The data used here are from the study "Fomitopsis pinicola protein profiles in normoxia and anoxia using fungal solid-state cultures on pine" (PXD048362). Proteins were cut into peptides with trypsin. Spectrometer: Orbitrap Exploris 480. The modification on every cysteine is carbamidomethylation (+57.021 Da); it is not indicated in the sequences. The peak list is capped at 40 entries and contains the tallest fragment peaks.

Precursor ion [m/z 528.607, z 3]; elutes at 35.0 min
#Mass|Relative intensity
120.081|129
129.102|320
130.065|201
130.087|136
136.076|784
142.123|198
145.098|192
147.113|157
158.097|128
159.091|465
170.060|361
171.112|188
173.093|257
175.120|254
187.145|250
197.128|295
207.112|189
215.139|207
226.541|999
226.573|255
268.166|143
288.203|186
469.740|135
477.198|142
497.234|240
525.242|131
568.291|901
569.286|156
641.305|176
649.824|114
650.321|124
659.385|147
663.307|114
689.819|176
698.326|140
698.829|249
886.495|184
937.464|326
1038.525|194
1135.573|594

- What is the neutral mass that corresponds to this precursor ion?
  Result 1582.799 Da; calc: (m/z − 1.00728) × 3.

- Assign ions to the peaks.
  * 175.120 = y1
* 288.203 = y2
* 659.385 = y5
* 937.464 = y7
* 1038.525 = y8
* 1135.573 = y9
* 568.291 = y9(2+)
* 649.824 = y10(2+)
* 215.139 = b2
* 641.305 = y10-NH3(2+)
* 197.128 = b2-H2O
* 268.166 = b3-H2O
* 187.145 = a2
* 145.098 = internal TA-CO
* 173.093 = internal TA
* 477.198 = internal PTYD
* 136.076 = imm(Y)
* 650.321 = y10(2+) M+1

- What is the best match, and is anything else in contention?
  LTAYPTYDKNELR
Match probability: 99%
Alternatives: n/a

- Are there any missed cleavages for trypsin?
  Yes, 1; the enzyme did not cut after K9.